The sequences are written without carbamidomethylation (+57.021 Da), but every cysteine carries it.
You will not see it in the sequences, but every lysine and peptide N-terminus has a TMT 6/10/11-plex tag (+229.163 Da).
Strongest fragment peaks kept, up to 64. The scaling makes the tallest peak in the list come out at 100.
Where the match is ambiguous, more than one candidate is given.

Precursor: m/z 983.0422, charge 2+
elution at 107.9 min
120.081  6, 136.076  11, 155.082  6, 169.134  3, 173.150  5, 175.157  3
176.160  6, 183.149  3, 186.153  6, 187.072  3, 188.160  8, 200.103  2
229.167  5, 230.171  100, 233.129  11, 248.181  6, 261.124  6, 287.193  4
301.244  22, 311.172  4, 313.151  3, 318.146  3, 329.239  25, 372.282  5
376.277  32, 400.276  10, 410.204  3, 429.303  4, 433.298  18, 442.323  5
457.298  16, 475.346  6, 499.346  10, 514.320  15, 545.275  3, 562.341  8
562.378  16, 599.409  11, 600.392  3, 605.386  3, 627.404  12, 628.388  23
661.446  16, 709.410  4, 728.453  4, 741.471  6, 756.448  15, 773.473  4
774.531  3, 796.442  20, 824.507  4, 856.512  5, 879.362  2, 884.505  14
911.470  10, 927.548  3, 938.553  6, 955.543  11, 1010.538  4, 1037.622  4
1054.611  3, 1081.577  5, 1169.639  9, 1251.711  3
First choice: VQGLEQAVDSFEGK (99%)
Mods: only the fixed ones
Calculated mass: 1964.0621 Da
Share of listed intensity explained: 63%
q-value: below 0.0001
Species: Mus musculus
Fragment matches: {"imm(F)": 120.08, "int. EG": 187.07, "int. QA": 200.10, "intact tag": 230.17, "a1": 301.24, "b1": 329.24, "y1": 376.28, "a2": 429.30, "y2": 433.30, "b2": 457.30, "b3": 514.32, "y3": 562.34, "a4": 599.41, "b4": 627.40, "y4": 709.41, "a5": 728.45, "b5": 756.45, "y5": 796.44, "a6": 856.51, "b6": 884.51, "y6": 911.47, "a7": 927.55, "b7": 955.54, "y7": 1010.54, "b8": 1054.61, "y8": 1081.58, "b9": 1169.64}

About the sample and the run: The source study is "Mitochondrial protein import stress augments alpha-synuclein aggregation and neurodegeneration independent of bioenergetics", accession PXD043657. The biological source of the sample is Mus musculus. Conditions of this sample: material: spinal cord, Triton X-100 insoluble fraction; extract: 0.5% Triton X-100 insoluble fraction. The sample was digested using trypsin. The measurements were made on Orbitrap Fusion Lumos.